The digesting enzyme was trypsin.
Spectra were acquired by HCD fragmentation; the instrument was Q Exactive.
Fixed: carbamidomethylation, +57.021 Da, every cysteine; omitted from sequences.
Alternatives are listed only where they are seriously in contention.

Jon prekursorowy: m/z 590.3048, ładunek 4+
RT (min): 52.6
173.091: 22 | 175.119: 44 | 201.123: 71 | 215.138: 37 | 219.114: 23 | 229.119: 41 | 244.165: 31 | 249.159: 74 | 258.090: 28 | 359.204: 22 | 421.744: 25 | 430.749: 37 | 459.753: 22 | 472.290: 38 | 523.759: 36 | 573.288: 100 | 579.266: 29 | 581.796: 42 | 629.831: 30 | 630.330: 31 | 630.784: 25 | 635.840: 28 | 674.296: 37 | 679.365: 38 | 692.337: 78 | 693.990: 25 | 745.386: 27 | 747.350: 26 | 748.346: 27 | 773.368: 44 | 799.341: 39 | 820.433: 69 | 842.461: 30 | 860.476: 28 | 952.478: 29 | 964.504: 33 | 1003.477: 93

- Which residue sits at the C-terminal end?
  Arginine [R].

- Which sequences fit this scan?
  VKDSEDVPMVLVGNKCDLPSR
Certainty: high, 90%

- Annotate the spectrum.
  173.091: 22 ? | 175.119: 44 y1 | 201.123: 71 ? | 215.138: 37 ? | 219.114: 23 ? | 229.119: 41 ? | 244.165: 31 ? | 249.159: 74 ? | 258.090: 28 ? | 359.204: 22 y3 | 421.744: 25 ? | 430.749: 37 ? | 459.753: 22 ? | 472.290: 38 y4 | 523.759: 36 y9++ | 573.288: 100 y10++ | 579.266: 29 ? | 581.796: 42 ? | 629.831: 30 y11++ | 630.330: 31 y11++ isotope | 630.784: 25 ? | 635.840: 28 ? | 674.296: 37 b6 | 679.365: 38 y12++ | 692.337: 78 ? | 693.990: 25 ? | 745.386: 27 ? | 747.350: 26 y6 | 748.346: 27 ? | 773.368: 44 b7 | 799.341: 39 ? | 820.433: 69 ? | 842.461: 30 ? | 860.476: 28 ? | 952.478: 29 ? | 964.504: 33 ? | 1003.477: 93 ?

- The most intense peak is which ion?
  The peak at m/z 573.288 is assigned to y10++, which represents the last 10 residues (VGNKCDLPSR), charge 2+.

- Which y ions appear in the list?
  y1, y3, y4, y6, y9, y10, y11 and y12.